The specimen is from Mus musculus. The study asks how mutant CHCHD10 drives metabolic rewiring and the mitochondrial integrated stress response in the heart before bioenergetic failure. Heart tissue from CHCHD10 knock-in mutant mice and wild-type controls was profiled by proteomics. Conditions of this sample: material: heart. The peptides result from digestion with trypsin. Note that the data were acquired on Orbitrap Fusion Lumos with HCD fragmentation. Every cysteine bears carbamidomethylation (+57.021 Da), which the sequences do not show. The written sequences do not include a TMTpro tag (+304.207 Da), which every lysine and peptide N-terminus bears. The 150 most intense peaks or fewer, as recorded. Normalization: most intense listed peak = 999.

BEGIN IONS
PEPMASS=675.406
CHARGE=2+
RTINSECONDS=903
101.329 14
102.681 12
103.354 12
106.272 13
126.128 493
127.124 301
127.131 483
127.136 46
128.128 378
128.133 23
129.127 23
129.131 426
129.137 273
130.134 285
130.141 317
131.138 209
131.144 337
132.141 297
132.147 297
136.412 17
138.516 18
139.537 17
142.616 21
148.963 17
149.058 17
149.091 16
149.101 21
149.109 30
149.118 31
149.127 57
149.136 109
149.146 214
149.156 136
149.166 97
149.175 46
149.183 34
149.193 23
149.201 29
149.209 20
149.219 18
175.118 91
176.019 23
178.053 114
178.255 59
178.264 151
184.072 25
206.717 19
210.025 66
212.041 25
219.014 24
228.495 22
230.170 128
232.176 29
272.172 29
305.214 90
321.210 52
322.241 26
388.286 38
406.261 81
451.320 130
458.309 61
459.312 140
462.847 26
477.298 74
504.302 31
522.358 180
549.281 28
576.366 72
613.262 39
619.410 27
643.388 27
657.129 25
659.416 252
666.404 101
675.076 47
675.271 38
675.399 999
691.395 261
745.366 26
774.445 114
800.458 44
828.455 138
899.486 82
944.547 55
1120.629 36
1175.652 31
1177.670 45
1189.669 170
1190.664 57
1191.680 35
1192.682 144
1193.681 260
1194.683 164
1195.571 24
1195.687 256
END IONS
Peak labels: 451.320 (y1+), 522.358 (y2+), 659.416 (y3+), 774.445 (y4+), 944.547 (y6+), 406.261 (b1+), 477.298 (b2+), 576.366 (b3+), 691.395 (b4+), 828.455 (b5+), 899.486 (b6+), 800.458 (a5+), 666.404 (p-H2O++), 305.214 (tag ion), 126.128 (tag reporter), 127.124 (tag reporter), 127.131 (tag reporter), 127.136 (tag reporter), 128.128 (tag reporter), 128.133 (tag reporter), 129.127 (tag reporter), 129.131 (tag reporter), 129.137 (tag reporter), 130.134 (tag reporter), 130.141 (tag reporter), 131.138 (tag reporter), 131.144 (tag reporter), 132.141 (tag reporter), 132.147 (tag reporter)
Best hit: TAVDHAK
Confidence in the match: very high
Runners-up: none
Modifications: only the fixed ones; Calculated monoisotopic mass: 1348.7960 Da; Matched intensity: 56%; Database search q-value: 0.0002; Neutral mass: 1348.797 Da; Order not shown by the fragments: none